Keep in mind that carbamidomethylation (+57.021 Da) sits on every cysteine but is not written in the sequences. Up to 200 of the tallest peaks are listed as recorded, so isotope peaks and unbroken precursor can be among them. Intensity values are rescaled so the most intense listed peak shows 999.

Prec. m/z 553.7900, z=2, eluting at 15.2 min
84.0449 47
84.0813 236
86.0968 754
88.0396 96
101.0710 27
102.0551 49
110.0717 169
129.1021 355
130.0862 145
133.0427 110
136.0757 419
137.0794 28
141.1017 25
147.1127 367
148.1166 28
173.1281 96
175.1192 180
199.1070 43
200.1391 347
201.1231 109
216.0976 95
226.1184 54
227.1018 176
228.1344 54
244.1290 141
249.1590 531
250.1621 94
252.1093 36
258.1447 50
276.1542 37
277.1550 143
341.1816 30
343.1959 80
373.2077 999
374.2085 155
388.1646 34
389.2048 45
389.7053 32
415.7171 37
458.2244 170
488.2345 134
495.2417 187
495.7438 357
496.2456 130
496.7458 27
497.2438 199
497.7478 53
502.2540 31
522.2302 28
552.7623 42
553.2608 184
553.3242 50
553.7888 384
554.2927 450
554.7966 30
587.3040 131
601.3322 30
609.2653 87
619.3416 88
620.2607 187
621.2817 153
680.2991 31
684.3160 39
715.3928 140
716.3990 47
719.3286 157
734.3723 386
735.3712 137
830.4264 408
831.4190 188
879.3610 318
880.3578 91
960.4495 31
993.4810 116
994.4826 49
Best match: LYDKVDPEK, probability 99%
Elemental formula: C50H79N11O17
Error: -0.1 ppm
Bond coverage: 8 of 8
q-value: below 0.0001
Protein match: Acyl carrier protein (NEZAVI_LOCUS12985, A0A9P0HL36)
Location: 80-88
Protein's organism: Nezara viridula
Precursor neutral mass: 1105.565 Da
Explained peaks:
- y1, 147.1127
- y2, 276.1542
- y3, 373.2077
- y4, 488.2345
- y5, 587.3040
- y6, 715.3928
- y7, 830.4264
- y7 2+, 415.7171
- y8, 993.4810
- y8 2+, 497.2438
- b2, 277.1550
- b5, 619.3416
- b6, 734.3723
- b7, 831.4190
- b8, 960.4495
- y1-H2O, 129.1021
- y1-NH3, 130.0862
- y2-H2O, 258.1447
- b5-H2O, 601.3322
- a2, 249.1590
- prec 2+, 553.7888
- int. PE-CO, 199.1070
- int. PE, 227.1018
- int. DK, 244.1290
- int. DKV, 343.1959
- int. DKVD, 458.2244
- imm(E-H2O), 84.0449
- imm(K-NH3), 84.0813
- imm(L/I), 86.0968
- imm(D), 88.0396
- imm(E), 102.0551
- imm(Y), 136.0757
- imm(Y) isotope, 137.0794
- y1 isotope, 148.1166
- a2 isotope, 250.1621
- y3 isotope, 374.2085
- y8 2+ isotope, 497.7478
- prec 2+ isotope, 554.2927
- prec 2+ 2nd isotope, 554.7966
- y6 isotope, 716.3990
- b6 isotope, 735.3712
- y8 isotope, 994.4826

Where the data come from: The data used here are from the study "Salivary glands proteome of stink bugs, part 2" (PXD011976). Material from Nezara viridula was analysed. Salivary glands from four mature females dissected, crushed and sonicated in extraction buffer; reduced, alkylated, cleaned up with a 2D Clean-Up Kit, digested in solution with trypsin; LC-MS/MS on Q Exactive Plus, positive ion mode. Experimental condition: material: salivary glands; sex and stage: mature female; extract: soluble protein extract, trypsin digest. Enzyme: trypsin. Acquired on Q Exactive Plus.